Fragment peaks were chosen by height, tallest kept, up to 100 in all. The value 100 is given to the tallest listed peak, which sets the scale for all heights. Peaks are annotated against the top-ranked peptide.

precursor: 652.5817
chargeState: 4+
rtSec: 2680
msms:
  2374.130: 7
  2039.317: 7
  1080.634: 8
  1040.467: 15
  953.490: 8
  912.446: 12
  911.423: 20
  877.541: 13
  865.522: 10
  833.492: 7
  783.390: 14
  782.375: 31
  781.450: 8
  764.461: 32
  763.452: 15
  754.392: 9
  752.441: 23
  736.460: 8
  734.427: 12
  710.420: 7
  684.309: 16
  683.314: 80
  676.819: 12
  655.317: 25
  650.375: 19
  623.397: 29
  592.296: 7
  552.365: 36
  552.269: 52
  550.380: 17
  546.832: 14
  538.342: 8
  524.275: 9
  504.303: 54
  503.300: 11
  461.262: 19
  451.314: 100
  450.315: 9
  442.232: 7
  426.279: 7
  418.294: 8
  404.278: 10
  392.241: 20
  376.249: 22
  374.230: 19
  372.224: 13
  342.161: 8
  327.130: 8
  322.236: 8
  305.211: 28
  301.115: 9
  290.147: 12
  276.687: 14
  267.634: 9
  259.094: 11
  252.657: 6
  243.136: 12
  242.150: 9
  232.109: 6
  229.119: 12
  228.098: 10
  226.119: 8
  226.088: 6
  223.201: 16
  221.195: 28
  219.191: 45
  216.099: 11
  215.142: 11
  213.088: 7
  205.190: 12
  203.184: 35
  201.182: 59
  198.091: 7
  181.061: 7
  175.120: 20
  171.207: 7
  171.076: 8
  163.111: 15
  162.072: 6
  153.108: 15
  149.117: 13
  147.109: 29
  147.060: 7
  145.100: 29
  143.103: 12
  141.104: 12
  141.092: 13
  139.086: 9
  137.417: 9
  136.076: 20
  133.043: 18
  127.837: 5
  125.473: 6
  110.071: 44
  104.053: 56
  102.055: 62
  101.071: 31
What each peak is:
y1 451.31
y2 552.37
y2(2+) 276.69
y3 623.40
y4 752.44
y5 865.52
y7 1080.63
b1 392.24
b2 552.27
b3 683.31
b4 782.38
b5 911.42
b6 1040.47
y4-H2O 734.43
a2 524.28
a3 655.32
imm Q 101.07
imm E 102.06
imm M 104.05
imm C(cam) 133.04
intact tag 305.21
Peptide: (itraq8)-SC(cam)MVEESGTLESQLEATK(itraq8) (confidence 99%)
Mods: an iTRAQ 8-plex tag on the N-terminus, carbamidomethylation on C2 and an iTRAQ 8-plex tag on K18
Elemental formula: C94[13C]14H183N27[15N]2O40S2
Precursor mass error: -2.0 ppm
Matched intensity: 39%
Bond coverage: 12 of 17
Measured neutral mass: 2606.298 Da
Order not shown by the fragments: S7-E11, S12-Q13

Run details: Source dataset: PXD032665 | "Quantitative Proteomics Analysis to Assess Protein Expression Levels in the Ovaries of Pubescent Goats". Material from Capra hircus was analysed. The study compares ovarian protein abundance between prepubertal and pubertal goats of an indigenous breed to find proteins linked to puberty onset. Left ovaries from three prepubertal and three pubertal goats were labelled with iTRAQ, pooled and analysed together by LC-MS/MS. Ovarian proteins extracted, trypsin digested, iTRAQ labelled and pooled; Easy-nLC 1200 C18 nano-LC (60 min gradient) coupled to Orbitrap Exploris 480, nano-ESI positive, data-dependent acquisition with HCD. Recorded for this sample: strain: Anhui white goat; material: ovary; itraq mix: prepubertal and pubertal ovaries. Digestion protease: trypsin.